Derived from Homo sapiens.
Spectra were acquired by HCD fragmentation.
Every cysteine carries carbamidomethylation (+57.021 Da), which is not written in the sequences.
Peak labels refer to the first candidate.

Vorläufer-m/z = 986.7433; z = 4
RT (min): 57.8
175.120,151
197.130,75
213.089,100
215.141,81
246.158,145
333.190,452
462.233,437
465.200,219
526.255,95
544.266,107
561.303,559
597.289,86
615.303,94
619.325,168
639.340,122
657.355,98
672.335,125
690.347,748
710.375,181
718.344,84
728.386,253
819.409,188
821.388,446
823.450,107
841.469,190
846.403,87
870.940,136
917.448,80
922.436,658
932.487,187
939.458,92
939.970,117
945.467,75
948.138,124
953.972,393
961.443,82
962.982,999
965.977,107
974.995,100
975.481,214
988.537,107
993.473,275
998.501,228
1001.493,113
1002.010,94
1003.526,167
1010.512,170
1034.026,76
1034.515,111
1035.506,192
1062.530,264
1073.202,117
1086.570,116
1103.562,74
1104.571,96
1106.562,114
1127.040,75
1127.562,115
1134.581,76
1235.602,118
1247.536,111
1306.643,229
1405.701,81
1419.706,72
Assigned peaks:
* 175.12 = y1
* 197.13 = b2-H2O
* 213.09 = int. DP
* 215.14 = b2
* 246.16 = y2
* 333.19 = y3
* 462.23 = y4
* 526.26 = b5-H2O
* 544.27 = b5
* 561.30 = y5
* 619.33 = int. PSPTHV
* 639.34 = b6-H2O
* 657.36 = b6
* 672.34 = y6-H2O
* 690.35 = y6
* 710.38 = b7-H2O
* 718.34 = int. PFSKEE
* 728.39 = b7
* 821.39 = y7
* 841.47 = b8
* 870.94 = y16++
* 922.44 = y8
* 939.46 = b17++
* 953.97 = y18-H2O++
* 962.98 = y18++
* 965.98 = b18-H2O++
* 975.00 = b18++
* 988.54 = b9
* 993.47 = y9
* 998.50 = y19++
* 1001.49 = b19-H2O++
* 1010.51 = b19++
* 1034.03 = y20++
* 1062.53 = y21++
* 1103.56 = b10
* 1104.57 = b10 isotope
* 1106.56 = y10
* 1127.04 = y22++
* 1235.60 = y11
* 1306.64 = y12
* 1405.70 = y13
* 1419.71 = b27++
Potential peptides:
  LTEAELALFDPFSKEEGAAPSPTHVAELATMEVESAR: almost certain
Mods: none | Elemental formula: C173H271N43O60S | Calculated mass: 3942.9197 Da | Cleavages seen: 26 of 36 | Organism: Homo sapiens | Precursor neutral mass: 3942.944 Da | Residues whose order the peaks leave open: L1-T2, E3-E5, P11-E15, P20-S21, P22-H24